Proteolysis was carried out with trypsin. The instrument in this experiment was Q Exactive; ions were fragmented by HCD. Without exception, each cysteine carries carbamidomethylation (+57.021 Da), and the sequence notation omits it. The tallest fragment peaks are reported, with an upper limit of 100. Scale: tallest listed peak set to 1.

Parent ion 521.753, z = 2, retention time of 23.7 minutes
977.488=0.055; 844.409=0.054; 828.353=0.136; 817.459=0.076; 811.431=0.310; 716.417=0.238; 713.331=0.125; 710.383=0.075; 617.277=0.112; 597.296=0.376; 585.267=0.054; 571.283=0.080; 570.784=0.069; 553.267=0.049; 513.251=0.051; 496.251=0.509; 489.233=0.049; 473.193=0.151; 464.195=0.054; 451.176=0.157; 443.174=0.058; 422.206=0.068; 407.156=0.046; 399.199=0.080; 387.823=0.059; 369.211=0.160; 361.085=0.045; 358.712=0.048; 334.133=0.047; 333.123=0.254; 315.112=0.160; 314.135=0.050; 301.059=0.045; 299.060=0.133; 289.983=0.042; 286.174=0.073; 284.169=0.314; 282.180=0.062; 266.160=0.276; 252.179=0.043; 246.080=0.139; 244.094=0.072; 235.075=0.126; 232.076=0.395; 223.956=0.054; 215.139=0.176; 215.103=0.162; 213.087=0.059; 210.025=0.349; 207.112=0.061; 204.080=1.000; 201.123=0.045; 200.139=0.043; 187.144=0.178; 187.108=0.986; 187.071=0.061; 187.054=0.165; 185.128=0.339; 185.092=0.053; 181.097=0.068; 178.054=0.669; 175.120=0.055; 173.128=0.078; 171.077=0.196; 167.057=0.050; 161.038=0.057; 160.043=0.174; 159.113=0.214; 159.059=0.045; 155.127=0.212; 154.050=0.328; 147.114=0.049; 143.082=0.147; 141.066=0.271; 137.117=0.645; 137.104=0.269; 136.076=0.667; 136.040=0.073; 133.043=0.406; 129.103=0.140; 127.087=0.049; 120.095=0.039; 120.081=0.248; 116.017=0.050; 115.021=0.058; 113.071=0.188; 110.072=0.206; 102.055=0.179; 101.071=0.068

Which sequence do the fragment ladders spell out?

The precursor ion at m/z 521.753 carries charge 2+, so its neutral mass is 1041.491 Da.

Series: y; read from: C-terminus; start: water plus a proton (19.018):
y1 155.127: +136.109 = K(+8.01)
y2 284.169: +129.042 = E
y3 399.199: +115.030 = D
y4 496.251: +97.052 = P
y5 597.296: +101.045 = T
y6 710.383: +113.087 = L/I
y7 811.431: +101.048 = T
From the final y ion to the whole peptide (MH+): 231.07 = a gap that may be A + C(+57.02) (this step gives no order)

b series (read from the N-terminus; start 1.007, a proton):
b2 232.076: +231.069 = a gap that may be A + C(+57.02) (this step gives no order)
b3 333.123: +101.047 = T

These singly charged ions give only part of the sequence: <231.069>TLTPDEK(+8.01). L is written for L/I.

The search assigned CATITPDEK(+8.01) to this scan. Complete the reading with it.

231.069: C(+57.02)A, 231.068 by calculation
Peptide mass: 1041.489 Da (calculated).

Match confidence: 0.99
Fragment ions: y1+ 155.127, y2+ 284.169, y3+ 399.199, y4+ 496.251, y5+ 597.296, y6+ 710.383, y7+ 811.431, b2+ 232.076, b3+ 333.123, y1-H2O+ 137.117, y2-H2O+ 266.160, b3-H2O+ 315.112, a1+ 133.043, a2+ 204.080, ATI internal 286.174, TPD internal 314.135, Imm-E 102.055